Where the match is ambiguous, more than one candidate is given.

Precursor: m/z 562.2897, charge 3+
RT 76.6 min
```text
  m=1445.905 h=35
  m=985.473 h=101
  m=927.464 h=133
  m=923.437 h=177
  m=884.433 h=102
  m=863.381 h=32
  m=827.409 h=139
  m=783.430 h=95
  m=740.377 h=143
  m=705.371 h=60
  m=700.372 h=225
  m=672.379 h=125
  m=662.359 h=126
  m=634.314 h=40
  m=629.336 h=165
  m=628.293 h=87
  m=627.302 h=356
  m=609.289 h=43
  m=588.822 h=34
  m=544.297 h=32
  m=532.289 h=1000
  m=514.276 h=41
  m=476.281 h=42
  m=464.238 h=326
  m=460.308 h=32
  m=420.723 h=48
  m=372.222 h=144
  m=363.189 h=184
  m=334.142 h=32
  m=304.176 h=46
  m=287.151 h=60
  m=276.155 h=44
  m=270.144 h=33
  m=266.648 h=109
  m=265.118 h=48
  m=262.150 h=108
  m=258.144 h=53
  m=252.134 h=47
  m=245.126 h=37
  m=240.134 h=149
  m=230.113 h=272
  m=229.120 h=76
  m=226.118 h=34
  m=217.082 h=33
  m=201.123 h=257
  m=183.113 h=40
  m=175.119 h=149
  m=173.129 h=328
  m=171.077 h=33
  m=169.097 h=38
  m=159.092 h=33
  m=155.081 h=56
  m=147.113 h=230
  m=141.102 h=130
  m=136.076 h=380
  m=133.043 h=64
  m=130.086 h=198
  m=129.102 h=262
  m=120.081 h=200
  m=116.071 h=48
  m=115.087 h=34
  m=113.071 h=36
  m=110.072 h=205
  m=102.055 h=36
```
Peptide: FRLDPATGSLYTSEK
Estimated probability: 99%
Other possibilities: none in contention
Modifications: none; Intensity explained: 77%; Backbone bonds with an ion: 12 of 14; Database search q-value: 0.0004; Protein match: Protocadherin Fat 1 (FAT1, Q14517); Protein's organism: Homo sapiens; Precursor neutral mass: 1683.847 Da; Residues whose order the peaks leave open: F1-R2, L3-D4
Ion assignments:
147.113	y1
276.155	y2
363.189	y3
464.238	y4
627.302	y5
740.377	y6
827.409	y7
884.433	y8
985.473	y9
304.176	b2
532.289	b4
266.648	b4(2+)
629.336	b5
700.372	b6
129.102	y1-H2O
130.086	y1-NH3
258.144	y2-H2O
609.289	y5-H2O
287.151	b2-NH3
514.276	b4-H2O
783.430	b7-H2O
420.723	b8-H2O(2+)
927.464	b9-H2O
672.379	a6
141.102	int(PA-CO)
169.097	int(PA)
173.129	int(SL-CO)
183.113	int(SL-H2O)
201.123	int(SL)
217.082	int(SE)
229.120	int(LD)
230.113	int(ATG)
252.134	int(PAT-H2O)
265.118	int(YT)
270.144	int(PAT)
102.055	imm(E)
120.081	imm(F)
136.076	imm(Y)

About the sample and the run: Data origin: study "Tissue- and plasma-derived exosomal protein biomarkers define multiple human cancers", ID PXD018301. Species in the dataset: Homo sapiens and Mus musculus. Conditions of this sample: material: exosomes from cell culture supernatant; extract: sequential ultracentrifugation, tryptic digest. Proteins were cut into peptides with trypsin. Acquired with HCD fragmentation.